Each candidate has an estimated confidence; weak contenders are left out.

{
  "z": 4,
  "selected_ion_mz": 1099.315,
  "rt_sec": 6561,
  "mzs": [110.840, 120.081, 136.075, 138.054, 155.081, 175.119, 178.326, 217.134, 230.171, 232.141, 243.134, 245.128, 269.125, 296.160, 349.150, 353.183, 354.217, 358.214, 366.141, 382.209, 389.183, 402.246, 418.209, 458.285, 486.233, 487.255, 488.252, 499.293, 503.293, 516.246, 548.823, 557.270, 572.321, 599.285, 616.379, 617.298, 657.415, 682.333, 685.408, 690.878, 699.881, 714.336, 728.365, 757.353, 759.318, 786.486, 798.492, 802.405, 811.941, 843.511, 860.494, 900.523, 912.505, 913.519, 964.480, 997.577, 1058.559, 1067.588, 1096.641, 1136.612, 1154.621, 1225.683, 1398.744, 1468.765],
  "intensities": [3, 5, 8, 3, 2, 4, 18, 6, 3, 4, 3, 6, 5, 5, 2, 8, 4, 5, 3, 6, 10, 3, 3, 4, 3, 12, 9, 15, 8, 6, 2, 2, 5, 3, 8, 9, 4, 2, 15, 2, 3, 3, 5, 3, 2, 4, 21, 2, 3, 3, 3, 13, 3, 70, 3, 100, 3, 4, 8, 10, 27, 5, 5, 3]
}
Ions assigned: 120.081 immonium F, 136.075 immonium Y, 155.081 int. PG, 175.119 y1, 217.134 int. PF-CO, 230.171 intact tag, 232.141 y2, 243.134 int. LE, 245.128 int. PF, 269.125 int. PGGG, 349.150 int. GYQ, 358.214 int. PFL, 382.209 int. PGGGI, 389.183 int. GSPF, 402.246 y4, 458.285 b2, 486.233 int. PGSPF, 487.255 int. PFLE, 499.293 y11^2, 503.293 y5, 548.823 y12^2, 572.321 b3, 616.379 y6, 657.415 a4, 685.408 b4, 786.486 y8, 798.492 b5, 843.511 y9, 900.523 y10, 913.519 b6, 997.577 y11, 1067.588 b8, 1096.641 y12, 1136.612 b9-H2O, 1154.621 b9, 1225.683 y13, 1398.744 b11, 1468.765 y15
Leading candidate: (+229.16)-IDNLIDPGSPFLELSQFAGYQLYDNEEVPGGGIITGIGR
How sure: confident
Modified residues: a TMT 6/10/11-plex tag on the N-terminus
Formula: C196[13C]4H306N47[15N]O63
Calculated mass: 4393.2321 Da
Matched intensity: 78%
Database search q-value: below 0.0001
Organism: Homo sapiens
Neutral mass: 4393.231 Da
Order not shown by the fragments: I1-D2, P7-G8, P10-F11, L12-D24, N25-E26, G32-I33, G36-I37

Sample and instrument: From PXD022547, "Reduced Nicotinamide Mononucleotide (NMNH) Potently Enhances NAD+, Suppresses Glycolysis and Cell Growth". Source organism: Homo sapiens. Conditions of this sample: material: cultured cells. The enzyme used for digestion was trypsin. Instrument: Orbitrap Fusion Lumos, HCD.